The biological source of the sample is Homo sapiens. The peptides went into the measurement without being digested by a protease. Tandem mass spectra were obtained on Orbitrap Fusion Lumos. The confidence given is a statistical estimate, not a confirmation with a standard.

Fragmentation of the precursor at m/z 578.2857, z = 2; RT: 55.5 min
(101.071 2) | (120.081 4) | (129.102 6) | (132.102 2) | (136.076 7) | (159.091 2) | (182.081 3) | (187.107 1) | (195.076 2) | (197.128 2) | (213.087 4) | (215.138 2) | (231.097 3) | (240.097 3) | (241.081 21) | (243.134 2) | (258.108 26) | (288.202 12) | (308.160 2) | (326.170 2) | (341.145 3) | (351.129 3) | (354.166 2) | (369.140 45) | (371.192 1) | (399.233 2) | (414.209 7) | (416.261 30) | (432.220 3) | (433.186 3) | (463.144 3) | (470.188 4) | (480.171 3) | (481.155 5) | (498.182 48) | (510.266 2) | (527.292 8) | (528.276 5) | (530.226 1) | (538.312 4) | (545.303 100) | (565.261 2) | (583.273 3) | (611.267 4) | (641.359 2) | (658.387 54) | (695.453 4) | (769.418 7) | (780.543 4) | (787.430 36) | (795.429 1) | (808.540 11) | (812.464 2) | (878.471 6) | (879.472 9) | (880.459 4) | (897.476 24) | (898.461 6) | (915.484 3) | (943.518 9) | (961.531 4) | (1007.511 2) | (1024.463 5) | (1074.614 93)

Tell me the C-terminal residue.
L/I, that is, leucine or isoleucine.

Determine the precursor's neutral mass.
In daltons, 1154.557, from (m/z − 1.00728) × 2.

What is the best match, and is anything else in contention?
[-17.0265]-QEQEIEQRL - 99%

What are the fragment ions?
101.07: imm. Q, 132.10: y1, 213.09: a2, 215.14: int. EI-CO, 240.10: int. EQ-H2O, 241.08: b2, 243.13: int. EI, 258.11: int. EQ, 288.20: y2, 341.15: a3, 351.13: b3-H2O, 369.14: b3, 371.19: int. QEI, 399.23: y3-NH3, 414.21: int. EQR, 416.26: y3, 470.19: a4, 480.17: b4-H2O, 481.16: b4-NH3, 498.18: b4, 527.29: y4-H2O, 528.28: y4-NH3, 545.30: y4, 583.27: a5, 611.27: b5, 641.36: y5-NH3, 658.39: y5, 769.42: y6-H2O, 787.43: y6, 897.48: y7-H2O, 898.46: y7-NH3, 915.48: y7, 1024.46: b8

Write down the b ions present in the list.
b2, b3, b4, b5 and b8.

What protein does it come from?
Transcriptional repressor p66-alpha (GATAD2A, Q86YP4), residues 468 to 476 (not unique: other genes encoding it, 1).

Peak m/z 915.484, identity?
The annotation at m/z 915.484 is y7, which stands for the last 7 residues (QEIEQRL), charge 1+.